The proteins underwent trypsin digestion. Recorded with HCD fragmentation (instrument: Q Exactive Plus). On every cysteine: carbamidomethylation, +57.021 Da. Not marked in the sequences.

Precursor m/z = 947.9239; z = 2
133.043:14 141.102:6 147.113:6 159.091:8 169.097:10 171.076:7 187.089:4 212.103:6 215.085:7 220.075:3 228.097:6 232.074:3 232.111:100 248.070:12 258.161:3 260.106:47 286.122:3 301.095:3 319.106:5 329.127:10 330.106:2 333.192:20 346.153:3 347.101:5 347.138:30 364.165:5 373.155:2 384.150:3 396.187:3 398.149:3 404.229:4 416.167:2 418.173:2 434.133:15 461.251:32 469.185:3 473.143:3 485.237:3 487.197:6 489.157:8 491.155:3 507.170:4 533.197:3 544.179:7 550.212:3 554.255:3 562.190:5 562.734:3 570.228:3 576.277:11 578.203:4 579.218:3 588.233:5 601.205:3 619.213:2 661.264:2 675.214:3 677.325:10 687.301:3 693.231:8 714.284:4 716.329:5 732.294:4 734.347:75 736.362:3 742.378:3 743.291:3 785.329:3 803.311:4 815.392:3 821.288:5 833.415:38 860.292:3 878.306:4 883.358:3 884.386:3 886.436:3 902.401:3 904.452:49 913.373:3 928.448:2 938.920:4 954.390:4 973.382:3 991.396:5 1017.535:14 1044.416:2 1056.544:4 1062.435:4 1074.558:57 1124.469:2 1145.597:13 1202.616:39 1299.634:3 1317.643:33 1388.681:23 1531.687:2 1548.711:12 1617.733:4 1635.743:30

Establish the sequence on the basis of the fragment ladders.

Given a precursor m/z of 947.9239 and a charge of 2+, the neutral mass equals 1893.833 Da.

y fragments, read from the C-terminus, starting with one water and one proton (19.018):
y1 147.113: +128.095 = K
y2 333.192: +186.079 = W
y3 404.229: +71.037 = A
y4 461.251: +57.022 = G
y5 576.277: +115.026 = D
y6 677.325: +101.048 = T
y7 734.347: +57.022 = G
y8 833.415: +99.068 = V
y9 904.452: +71.037 = A
y10 1017.535: +113.083 = L/I
y11 1074.558: +57.023 = G
y12 1145.597: +71.039 = A
y13 1202.616: +57.019 = G
y14 1317.643: +115.027 = D
y15 1388.681: +71.038 = A
y16 1548.711: +160.030 = C(+57.02)
y17 1635.743: +87.032 = S
Last y ion to MH+: 259.10 = a gap that fits C(+57.02) + V, or M + Q (order open)

b ladder, starting at 1.007 for a proton, read from the N-terminus:
b2 260.106: +259.099 = a gap that fits C(+57.02) + V, or M + Q (order open)
b3 347.138: +87.032 = S
b4 507.170: +160.032 = C(+57.02)
b5 578.203: +71.033 = A
b6 693.231: +115.028 = D
b? 821.288: +128.057 = a gap that fits Q, or A + G (order open)
b? 878.306: +57.018 = G
b? 991.396: +113.090 = L/I
b? 1062.435: +71.039 = A

Together the steps give {259.099}SCADGAGLAVGTDGAWK, with each open stretch written as its mass. Read L as L or I.

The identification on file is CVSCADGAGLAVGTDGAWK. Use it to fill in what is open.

The gap of 259.099 is C(cam)V, calculated 259.099.
Whole peptide: calculated 1893.835 Da, measured 1893.833.

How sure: confident
Assigned peaks: 133.043 (a1) | 147.113 (y1) | 159.091 (imm(W)) | 220.075 (internal-SC-28) | 232.074 (internal-CA) | 232.111 (a2) | 248.070 (internal-SC) | 260.106 (b2) | 301.095 (internal-SCA-18) | 319.106 (internal-SCA) | 329.127 (b3-18) | 333.192 (y2) | 347.101 (internal-CAD) | 347.138 (b3) | 404.229 (y3) | 418.173 (internal-VSCA) | 434.133 (internal-SCAD) | 461.251 (y4) | 489.157 (b4-18) | 507.170 (b4) | 550.212 (a5) | 576.277 (y5) | 578.203 (b5) | 677.325 (y6) | 693.231 (b6) | 716.329 (y7-18) | 734.347 (y7) | 821.288 (b8) | 833.415 (y8) | 878.306 (b9) | 886.436 (y9-18) | 904.452 (y9) | 938.920 (precursor-18(2+)) | 973.382 (b10-18) | 991.396 (b10) | 1017.535 (y10) | 1044.416 (b11-18) | 1056.544 (y11-18) | 1062.435 (b11) | 1074.558 (y11) | 1145.597 (y12) | 1202.616 (y13) | 1299.634 (y14-18) | 1317.643 (y14) | 1388.681 (y15) | 1531.687 (y16-17) | 1548.711 (y16) | 1617.733 (y17-18) | 1635.743 (y17)